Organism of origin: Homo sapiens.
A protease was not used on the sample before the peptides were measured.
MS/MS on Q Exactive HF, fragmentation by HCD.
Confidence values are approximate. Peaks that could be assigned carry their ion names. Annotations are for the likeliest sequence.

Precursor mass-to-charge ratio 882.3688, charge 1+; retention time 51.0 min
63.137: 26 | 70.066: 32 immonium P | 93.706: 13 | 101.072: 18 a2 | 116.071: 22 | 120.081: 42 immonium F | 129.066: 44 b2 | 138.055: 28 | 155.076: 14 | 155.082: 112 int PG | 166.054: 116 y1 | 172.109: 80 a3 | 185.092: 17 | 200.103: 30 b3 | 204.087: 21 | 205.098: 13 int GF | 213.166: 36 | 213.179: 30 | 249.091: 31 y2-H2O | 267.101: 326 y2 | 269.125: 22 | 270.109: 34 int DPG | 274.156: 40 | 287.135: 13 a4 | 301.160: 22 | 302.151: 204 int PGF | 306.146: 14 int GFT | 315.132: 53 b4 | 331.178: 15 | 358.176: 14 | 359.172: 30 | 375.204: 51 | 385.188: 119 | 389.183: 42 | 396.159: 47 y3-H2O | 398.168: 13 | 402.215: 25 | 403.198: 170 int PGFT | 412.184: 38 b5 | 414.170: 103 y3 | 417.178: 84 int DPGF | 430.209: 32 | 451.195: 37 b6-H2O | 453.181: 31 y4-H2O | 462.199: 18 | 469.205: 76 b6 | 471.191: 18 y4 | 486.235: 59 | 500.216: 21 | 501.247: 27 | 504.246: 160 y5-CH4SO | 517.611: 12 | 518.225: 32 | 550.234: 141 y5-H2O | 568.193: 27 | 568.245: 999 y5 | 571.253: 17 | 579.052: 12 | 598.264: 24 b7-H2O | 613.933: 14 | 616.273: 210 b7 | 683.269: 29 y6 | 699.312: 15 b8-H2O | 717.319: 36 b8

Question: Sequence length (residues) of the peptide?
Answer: It contains 9 residues.

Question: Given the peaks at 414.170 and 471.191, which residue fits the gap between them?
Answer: The separation is 57.021, consistent with glycine (G) at residue mass 57.021.

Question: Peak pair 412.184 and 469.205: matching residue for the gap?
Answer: Difference 57.021, in line with glycine (G) (residue mass 57.021).

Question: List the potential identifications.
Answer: GAADPGFTM[+15.9949]
Match confidence: 99%

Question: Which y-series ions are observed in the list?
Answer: y1, y2, y3, y4, y5 and y6.

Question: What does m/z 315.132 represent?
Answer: For m/z 315.132, the assignment is b4: the first 4 residues (GAAD), charge 1+.